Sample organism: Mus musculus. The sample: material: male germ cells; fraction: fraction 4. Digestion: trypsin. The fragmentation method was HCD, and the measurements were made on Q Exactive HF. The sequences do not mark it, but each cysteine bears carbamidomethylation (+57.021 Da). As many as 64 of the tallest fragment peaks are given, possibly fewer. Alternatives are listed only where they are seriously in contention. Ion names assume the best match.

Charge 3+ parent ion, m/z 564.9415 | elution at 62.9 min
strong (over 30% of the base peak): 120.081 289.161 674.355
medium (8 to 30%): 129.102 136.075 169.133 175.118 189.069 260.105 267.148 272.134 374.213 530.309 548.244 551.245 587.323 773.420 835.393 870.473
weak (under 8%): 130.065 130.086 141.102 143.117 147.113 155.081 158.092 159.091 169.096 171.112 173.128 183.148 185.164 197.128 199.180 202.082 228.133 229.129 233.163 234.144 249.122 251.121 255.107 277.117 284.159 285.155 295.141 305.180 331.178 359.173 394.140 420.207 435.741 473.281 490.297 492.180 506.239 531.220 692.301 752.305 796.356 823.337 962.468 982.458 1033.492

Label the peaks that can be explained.
175.118  y1 +R
374.213  y4 +GAA
473.281  y5 +V
587.323  y7 +GG
674.355  y8 +S
773.420  y9 +V
870.473  y10 +P
435.741  y10 2+
189.069  b2 +MG
260.105  b3 +A
359.173  b4 +V
506.239  b5 +F
752.305  b7 +MD
823.337  b8 +A
158.092  y1-NH3
229.129  y2-NH3
331.178  a4
141.102  int AP-CO
143.117  int AV-CO
169.096  int AP
169.133  int PV-CO
171.112  int AV
197.128  int PV
202.082  int SGG
228.133  int GAV
284.159  int PVS
285.155  int GVGA
394.140  int FMD
120.081  immonium F

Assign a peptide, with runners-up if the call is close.
#1 MGAVFMDAPVSGGVGAAR, probability 99%
Another precursor seems to contribute: FFGNLMDASK/2 at m/z 565.27, with y1 147.113, y2 234.144, b2 295.141, y3 305.180, y4 420.207, y5 551.245, y8 835.393, y9 982.458